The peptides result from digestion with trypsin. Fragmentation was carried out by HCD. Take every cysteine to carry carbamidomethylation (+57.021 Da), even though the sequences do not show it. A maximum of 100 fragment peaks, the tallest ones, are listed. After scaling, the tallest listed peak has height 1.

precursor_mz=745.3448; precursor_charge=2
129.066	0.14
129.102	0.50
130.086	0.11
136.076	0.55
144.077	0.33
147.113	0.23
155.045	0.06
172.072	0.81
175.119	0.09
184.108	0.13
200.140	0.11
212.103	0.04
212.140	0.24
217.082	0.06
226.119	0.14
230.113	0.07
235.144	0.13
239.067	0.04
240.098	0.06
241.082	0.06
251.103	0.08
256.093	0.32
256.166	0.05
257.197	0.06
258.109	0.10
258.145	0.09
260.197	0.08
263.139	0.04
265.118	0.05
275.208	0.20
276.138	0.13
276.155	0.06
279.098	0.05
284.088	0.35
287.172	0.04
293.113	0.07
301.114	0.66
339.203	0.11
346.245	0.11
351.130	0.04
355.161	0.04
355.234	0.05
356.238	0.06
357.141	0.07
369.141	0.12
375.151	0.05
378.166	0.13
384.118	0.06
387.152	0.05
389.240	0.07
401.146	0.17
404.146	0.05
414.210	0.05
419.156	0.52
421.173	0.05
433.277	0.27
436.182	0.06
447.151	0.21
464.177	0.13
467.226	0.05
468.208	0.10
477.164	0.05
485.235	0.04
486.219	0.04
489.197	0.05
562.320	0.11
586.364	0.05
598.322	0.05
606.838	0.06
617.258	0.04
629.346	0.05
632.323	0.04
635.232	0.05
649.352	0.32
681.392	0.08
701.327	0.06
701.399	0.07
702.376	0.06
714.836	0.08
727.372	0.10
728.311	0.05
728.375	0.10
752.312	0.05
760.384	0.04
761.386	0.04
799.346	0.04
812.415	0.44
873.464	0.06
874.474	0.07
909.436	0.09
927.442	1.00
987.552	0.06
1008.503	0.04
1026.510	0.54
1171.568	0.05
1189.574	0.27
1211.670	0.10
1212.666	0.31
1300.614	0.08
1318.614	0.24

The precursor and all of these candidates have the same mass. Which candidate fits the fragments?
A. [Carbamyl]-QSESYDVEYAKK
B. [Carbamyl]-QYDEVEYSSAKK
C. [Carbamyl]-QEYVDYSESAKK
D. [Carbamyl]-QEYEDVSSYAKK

C - [Carbamyl]-QEYVDYSESAKK. Ion matches (b and y): 5 for A, 7 for B, 14 for C and 9 for D.

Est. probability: 0.99
What each peak is: [(129.10, "y1-H2O"), (130.09, "y1-NH3"), (136.08, "Imm-Y"), (144.08, "a1"), (147.11, "y1"), (172.07, "b1"), (200.14, "AK internal"), (217.08, "SE internal"), (235.14, "YV-CO internal"), (251.10, "YS internal"), (257.20, "y2-H2O"), (263.14, "YV internal"), (265.12, "EY-CO internal"), (275.21, "y2"), (279.10, "DY internal"), (284.09, "b2-NH3"), (287.17, "SAK internal"), (293.11, "EY internal"), (301.11, "b2"), (346.25, "y3"), (375.15, "SESA internal"), (378.17, "YVD internal"), (433.28, "y4"), (436.18, "a3"), (447.15, "b3-NH3"), (464.18, "b3"), (562.32, "y5"), (632.32, "y6-NH3"), (649.35, "y6"), (812.42, "y7"), (909.44, "y8-H2O"), (927.44, "y8"), (1008.50, "y9-H2O"), (1026.51, "y9"), (1171.57, "y10-H2O"), (1189.57, "y10"), (1300.61, "y11-H2O"), (1318.61, "y11")]